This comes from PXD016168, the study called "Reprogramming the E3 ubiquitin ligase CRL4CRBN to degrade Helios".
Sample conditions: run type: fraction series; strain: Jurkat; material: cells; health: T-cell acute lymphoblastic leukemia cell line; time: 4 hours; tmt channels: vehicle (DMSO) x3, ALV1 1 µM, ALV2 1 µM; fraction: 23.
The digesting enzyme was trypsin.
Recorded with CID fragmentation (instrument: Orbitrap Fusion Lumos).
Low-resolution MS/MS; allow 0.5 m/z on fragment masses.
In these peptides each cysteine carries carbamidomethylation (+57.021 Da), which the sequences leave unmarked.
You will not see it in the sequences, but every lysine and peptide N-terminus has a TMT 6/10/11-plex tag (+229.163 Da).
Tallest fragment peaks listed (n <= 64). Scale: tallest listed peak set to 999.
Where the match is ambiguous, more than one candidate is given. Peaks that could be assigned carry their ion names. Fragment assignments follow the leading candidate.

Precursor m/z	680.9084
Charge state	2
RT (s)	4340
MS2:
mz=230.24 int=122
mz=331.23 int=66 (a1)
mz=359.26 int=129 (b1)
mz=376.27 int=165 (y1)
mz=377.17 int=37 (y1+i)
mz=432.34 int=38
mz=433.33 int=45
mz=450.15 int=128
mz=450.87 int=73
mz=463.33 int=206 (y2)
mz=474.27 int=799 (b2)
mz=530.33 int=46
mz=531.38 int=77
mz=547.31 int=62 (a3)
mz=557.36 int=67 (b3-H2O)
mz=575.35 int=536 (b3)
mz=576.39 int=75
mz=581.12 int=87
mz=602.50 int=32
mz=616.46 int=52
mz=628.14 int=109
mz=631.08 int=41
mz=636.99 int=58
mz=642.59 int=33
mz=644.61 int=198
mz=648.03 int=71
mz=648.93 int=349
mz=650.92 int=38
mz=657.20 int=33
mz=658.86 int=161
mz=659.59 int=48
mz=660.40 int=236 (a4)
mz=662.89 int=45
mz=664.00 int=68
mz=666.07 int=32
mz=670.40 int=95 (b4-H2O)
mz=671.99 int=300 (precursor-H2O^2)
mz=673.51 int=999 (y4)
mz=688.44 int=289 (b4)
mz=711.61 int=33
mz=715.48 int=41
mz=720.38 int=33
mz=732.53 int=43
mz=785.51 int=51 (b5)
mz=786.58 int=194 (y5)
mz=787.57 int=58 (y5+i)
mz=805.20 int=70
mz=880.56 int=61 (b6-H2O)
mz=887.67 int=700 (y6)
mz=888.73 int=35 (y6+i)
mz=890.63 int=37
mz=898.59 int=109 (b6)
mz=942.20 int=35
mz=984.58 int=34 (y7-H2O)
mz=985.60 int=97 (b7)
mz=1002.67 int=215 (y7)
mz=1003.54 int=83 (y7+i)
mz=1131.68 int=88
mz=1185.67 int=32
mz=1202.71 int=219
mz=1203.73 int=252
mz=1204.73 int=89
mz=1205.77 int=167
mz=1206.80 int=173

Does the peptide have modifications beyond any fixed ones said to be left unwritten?
No modification to report.

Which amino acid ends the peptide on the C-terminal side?
Lysine, symbol K.

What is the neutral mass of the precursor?
The expression (m/z − 1.00728) × 2 evaluates to 1359.802 Da.

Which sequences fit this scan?
EDTLPLSK
Est. probability: 99%